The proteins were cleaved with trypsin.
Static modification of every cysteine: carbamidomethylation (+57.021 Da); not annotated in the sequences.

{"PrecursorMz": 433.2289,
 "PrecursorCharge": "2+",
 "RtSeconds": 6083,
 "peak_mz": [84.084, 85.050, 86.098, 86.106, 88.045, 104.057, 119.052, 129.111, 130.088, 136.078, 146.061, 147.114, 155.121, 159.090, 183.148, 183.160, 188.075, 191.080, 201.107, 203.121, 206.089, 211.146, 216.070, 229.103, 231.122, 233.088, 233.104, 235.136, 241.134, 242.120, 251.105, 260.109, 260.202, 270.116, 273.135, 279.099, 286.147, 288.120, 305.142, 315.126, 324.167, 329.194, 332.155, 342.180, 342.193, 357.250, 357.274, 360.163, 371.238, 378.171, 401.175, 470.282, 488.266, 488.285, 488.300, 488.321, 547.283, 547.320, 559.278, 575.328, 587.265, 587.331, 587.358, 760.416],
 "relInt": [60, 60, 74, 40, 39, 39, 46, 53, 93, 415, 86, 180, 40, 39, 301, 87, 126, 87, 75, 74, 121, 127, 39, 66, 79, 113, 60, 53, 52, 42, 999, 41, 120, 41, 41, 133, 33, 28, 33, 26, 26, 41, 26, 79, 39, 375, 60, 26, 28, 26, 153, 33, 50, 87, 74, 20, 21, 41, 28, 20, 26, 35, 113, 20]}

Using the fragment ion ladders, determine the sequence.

The precursor ion (m/z 433.2289, charge 2+) has a neutral mass of 864.443 Da.

Reading from the C-terminal end, the y series starts at water plus a proton (19.018):
y1 147.114: +128.096 = K
y2 260.202: +113.088 = L/I
y3 357.250: +97.048 = P
y4 488.285: +131.035 = M
y5 587.358: +99.073 = V
How far from the last y ion to MH+? 278.09 = a gap that fits D + Y, or F + M, or M + M(+15.99) (order open)

b ions: N-terminus first, starting mass one proton (1.007):
b2 279.099: +278.092 = a gap that fits D + Y, or F + M, or M + M(+15.99) (order open)
b3 378.171: +99.072 = V

Combined: [278.092]VMPLK. These steps give only the mass of each gap. Mass does not tell L from I, so L stands for either.

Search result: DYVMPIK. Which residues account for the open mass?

278.092 Da is DY, whose residues add up to 278.090.
The peptide's calculated mass is 864.442 Da.

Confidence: secure, 98%
Fragment assignments:
| m/z | ion |
|---|---|
| 86.098 | immonium L/I |
| 130.088 | y1-NH3+ |
| 136.078 | immonium Y |
| 147.114 | y1+ |
| 183.148 | int. PI-CO |
| 201.107 | int. MP-CO |
| 211.146 | int. PI |
| 229.103 | int. MP |
| 251.105 | a2+ |
| 260.202 | y2+ |
| 279.099 | b2+ |
| 357.250 | y3+ |
| 360.163 | b3-H2O+ |
| 378.171 | b3+ |
| 470.282 | y4-H2O+ |
| 488.285 | y4+ |
| 587.358 | y5+ |